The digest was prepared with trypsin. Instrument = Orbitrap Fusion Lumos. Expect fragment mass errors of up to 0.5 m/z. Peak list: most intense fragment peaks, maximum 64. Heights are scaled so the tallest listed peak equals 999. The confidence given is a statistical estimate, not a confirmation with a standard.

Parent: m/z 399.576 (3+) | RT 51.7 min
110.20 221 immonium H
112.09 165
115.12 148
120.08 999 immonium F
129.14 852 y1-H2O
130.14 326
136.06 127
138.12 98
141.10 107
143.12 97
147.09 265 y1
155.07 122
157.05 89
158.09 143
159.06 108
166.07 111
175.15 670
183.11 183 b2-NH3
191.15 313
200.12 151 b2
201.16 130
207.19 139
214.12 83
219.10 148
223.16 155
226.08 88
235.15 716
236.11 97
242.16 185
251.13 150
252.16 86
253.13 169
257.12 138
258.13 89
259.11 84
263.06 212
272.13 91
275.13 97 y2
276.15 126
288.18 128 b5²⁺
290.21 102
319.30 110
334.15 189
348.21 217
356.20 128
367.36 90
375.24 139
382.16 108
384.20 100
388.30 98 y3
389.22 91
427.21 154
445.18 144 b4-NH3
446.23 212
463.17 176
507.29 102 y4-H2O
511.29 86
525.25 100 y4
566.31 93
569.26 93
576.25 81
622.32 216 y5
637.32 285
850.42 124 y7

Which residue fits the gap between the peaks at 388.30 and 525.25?
Delta = 136.95; match: histidine (H) (residue mass 137.06).

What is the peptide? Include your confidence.
KAFDLPHIKK - 99%

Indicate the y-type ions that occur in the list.
y1, y2, y3, y4, y5 and y7.

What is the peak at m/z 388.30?
That peak, m/z 388.30, is y3: the last 3 residues (IKK), charge 1+.

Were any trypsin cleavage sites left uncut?
The enzyme failed to cut after K1 and K9, giving a count of 2.

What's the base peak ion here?
At m/z 120.08: immonium F, corresponding to the immonium ion of phenylalanine.